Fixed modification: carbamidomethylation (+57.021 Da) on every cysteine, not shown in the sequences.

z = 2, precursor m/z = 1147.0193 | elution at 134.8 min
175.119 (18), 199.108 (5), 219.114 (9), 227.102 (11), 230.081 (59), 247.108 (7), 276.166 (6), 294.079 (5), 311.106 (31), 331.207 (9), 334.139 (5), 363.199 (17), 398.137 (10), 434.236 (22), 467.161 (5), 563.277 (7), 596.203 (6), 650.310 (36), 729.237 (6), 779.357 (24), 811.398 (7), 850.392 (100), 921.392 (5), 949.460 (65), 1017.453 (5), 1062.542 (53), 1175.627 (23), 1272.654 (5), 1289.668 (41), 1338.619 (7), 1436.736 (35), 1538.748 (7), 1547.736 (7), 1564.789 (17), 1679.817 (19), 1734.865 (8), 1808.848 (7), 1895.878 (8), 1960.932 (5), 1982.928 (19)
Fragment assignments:
| m/z | ion |
|---|---|
| 175.12 | y1 |
| 276.17 | y2 |
| 363.20 | y3 |
| 434.24 | y4 |
| 563.28 | y5 |
| 650.31 | y6 |
| 779.36 | y7 |
| 850.39 | y8 |
| 949.46 | y9 |
| 1062.54 | y10 |
| 1175.63 | y11 |
| 1289.67 | y12 |
| 1436.74 | y13 |
| 1564.79 | y14 |
| 1679.82 | y15 |
| 1808.85 | y16 |
| 1982.93 | y18 |
| 311.11 | b2 |
| 398.14 | b3 |
| 729.24 | b6 |
| 1272.65 | y12-NH3 |
| 247.11 | b2-CH4SO |
| 334.14 | b3-CH4SO |
| 467.16 | b4-H2O |
| 596.20 | b5-H2O |
Interpretation: YM[Oxidation]SSEDQFNLLVAESEASTR
Match probability: 99%
Chemical formula: C96H149N25O38S
Mass error: +1.1 ppm
Bonds covered: 18 of 19
Organism: Caenorhabditis elegans
Order not fixed by the main ion series: Y1-M2

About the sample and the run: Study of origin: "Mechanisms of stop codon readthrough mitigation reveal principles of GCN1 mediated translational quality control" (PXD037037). Species in the dataset: Caenorhabditis elegans and Homo sapiens. enzyme=trypsin. Acquired on Q Exactive HF with HCD.